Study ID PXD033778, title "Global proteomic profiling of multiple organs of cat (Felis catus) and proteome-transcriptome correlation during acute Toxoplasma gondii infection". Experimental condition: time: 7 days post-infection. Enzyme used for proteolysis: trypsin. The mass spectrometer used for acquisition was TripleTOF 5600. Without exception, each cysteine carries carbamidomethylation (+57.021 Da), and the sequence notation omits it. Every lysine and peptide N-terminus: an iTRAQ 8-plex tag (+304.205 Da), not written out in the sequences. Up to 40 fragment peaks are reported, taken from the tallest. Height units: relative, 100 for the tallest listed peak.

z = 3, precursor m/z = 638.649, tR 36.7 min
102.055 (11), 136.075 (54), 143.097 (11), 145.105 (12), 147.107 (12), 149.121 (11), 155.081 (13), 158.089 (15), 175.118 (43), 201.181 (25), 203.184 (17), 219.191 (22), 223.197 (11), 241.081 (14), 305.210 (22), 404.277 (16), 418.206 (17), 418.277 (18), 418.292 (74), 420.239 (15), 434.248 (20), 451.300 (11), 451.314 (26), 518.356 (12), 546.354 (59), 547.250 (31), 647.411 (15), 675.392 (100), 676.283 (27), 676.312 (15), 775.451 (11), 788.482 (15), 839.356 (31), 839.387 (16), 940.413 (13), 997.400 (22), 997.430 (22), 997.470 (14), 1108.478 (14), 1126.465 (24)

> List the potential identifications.
LQELEGTYEENER
Posterior probability: 0.99

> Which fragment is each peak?
175.118  y1
418.206  y3
547.250  y4
676.283  y5
839.356  y6
940.413  y7
997.430  y8
1126.465  y9
418.292  b1
546.354  b2
675.392  b3
788.482  b4
518.356  a2
647.411  a3
102.055  immonium E
136.075  immonium Y

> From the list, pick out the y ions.
y1, y3, y4, y5, y6, y7, y8 and y9.

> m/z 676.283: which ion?
At m/z 676.283: y5, corresponding to the last 5 residues (EENER), charge 1+.

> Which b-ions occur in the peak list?
b1, b2, b3 and b4.